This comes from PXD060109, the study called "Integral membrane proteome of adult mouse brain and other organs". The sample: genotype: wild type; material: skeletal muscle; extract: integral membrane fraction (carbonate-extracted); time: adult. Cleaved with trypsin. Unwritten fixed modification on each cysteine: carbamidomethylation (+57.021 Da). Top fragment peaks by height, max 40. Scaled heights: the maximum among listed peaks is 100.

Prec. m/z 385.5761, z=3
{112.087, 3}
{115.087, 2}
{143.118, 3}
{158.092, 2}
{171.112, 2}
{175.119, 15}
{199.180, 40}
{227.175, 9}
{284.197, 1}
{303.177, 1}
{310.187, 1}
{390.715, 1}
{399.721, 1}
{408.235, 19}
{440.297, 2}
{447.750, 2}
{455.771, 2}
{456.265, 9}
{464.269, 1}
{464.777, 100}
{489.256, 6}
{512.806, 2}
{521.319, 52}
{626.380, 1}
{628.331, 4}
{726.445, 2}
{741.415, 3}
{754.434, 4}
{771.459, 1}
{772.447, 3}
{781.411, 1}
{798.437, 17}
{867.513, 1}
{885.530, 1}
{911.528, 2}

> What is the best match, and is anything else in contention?
LLLGLRWQR
How sure: near certain

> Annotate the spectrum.
immonium R-NH3	112.087
internal-LG-CO	143.118
y1-NH3	158.092
internal-LG	171.112
y1	175.119
a2	199.180
b2	227.175
internal-LLG	284.197
y2	303.177
y7 3+	310.187
y6-NH3 2+	399.721
y6 2+	408.235
internal-LGLR	440.297
y7-NH3 2+	456.265
y7 2+	464.777
y3	489.256
y8-NH3 2+	512.806
y8 2+	521.319
y4-NH3	628.331
y5-NH3	741.415
y6-NH3	798.437
y7-NH3	911.528